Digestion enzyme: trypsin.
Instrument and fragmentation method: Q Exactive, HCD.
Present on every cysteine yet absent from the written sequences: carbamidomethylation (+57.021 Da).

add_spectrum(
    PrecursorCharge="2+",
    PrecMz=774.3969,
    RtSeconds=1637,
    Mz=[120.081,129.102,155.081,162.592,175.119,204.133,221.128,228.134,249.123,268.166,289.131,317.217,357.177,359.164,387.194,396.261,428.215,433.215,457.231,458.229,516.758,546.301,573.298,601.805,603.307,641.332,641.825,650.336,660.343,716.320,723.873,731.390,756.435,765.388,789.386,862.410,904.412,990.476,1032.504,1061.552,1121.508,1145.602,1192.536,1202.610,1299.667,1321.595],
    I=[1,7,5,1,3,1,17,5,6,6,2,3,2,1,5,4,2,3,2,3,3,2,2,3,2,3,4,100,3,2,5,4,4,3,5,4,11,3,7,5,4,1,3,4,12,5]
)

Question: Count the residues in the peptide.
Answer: Number of residues: 14.

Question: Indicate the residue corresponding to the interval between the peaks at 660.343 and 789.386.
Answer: The difference is 129.043, which corresponds to glutamate (E), residue mass 129.043.

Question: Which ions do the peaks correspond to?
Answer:
- y1 +R, 175.119
- y4 +GNS, 433.215
- y5 +I, 546.301
- y6 +N, 660.343
- y7 +E, 789.386
- y8 +D, 904.412
- y9 +K, 1032.504
- y9^2, 516.758
- y10 +L, 1145.602
- y10^2, 573.298
- y11 +G, 1202.610
- y11^2, 601.805
- y12 +P, 1299.667
- y12^2, 650.336
- y13^2 +F, 723.873
- b2 +TF, 249.123
- y3-NH3, 359.164
- y12-H2O^2, 641.332
- y12-NH3^2, 641.825
- a2, 221.128
- parent-H2O^2, 765.388
- PG internal, 155.081
- PGL internal, 268.166
- PGLK internal, 396.261
- imm(F), 120.081

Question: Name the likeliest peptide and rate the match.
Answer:
* TFPGLKDENIGNSR	99%
Looks chimeric with: VQEAMQMQVEAER, 2+, precursor 774.86. Ions: b2 228.134, b3 357.177, b4 428.215, y5 603.307, y7 862.410, y9 1121.508, y11 1321.595